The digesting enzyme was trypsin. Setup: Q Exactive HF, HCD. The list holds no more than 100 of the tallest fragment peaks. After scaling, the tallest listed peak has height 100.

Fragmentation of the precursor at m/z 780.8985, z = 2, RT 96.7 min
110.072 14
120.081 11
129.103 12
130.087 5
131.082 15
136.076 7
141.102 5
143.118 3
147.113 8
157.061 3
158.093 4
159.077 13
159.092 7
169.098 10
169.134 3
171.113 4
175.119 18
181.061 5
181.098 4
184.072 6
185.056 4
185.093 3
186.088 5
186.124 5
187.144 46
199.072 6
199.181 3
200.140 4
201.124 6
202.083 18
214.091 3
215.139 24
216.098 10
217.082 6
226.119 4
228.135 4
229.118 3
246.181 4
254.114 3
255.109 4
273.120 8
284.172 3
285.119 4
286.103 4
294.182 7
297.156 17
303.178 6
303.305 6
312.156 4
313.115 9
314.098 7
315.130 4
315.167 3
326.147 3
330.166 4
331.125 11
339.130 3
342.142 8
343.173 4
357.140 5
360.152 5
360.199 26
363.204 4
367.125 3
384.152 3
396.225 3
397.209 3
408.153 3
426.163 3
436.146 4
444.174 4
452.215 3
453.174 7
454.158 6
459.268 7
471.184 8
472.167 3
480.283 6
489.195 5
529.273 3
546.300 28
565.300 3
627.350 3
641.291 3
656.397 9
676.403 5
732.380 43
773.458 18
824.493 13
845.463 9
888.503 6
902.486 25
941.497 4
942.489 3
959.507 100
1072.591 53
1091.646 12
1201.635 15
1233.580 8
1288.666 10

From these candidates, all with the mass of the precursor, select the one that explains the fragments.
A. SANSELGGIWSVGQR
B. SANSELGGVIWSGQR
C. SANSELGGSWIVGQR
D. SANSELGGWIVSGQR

Answer: A
The b and y ions that match come to 16 for A, 13 for B, 14 for C and 14 for D.

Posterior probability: 99%
Fragment ions:
* 175.119 = y1
* 303.178 = y2
* 360.199 = y3
* 459.268 = y4
* 546.300 = y5
* 732.380 = y6
* 845.463 = y7
* 902.486 = y8
* 959.507 = y9
* 1072.591 = y10
* 1201.635 = y11
* 1288.666 = y12
* 159.077 = b2
* 273.120 = b3
* 360.152 = b4
* 489.195 = b5
* 158.093 = y1-NH3
* 343.173 = y3-NH3
* 529.273 = y5-NH3
* 941.497 = y9-H2O
* 942.489 = y9-NH3
* 255.109 = b3-H2O
* 342.142 = b4-H2O
* 471.184 = b5-H2O
* 472.167 = b5-NH3
* 641.291 = b7-H2O
* 131.082 = a2
* 143.118 = int. LG-CO
* 171.113 = int. LG
* 184.072 = int. NS-H2O
* 186.088 = int. AN
* 199.072 = int. SE-H2O
* 202.083 = int. NS
* 217.082 = int. SE
* 228.135 = int. LGG
* 312.156 = int. SEL-H2O
* 313.115 = int. NSE-H2O
* 330.166 = int. SEL
* 331.125 = int. NSE
* 159.092 = imm W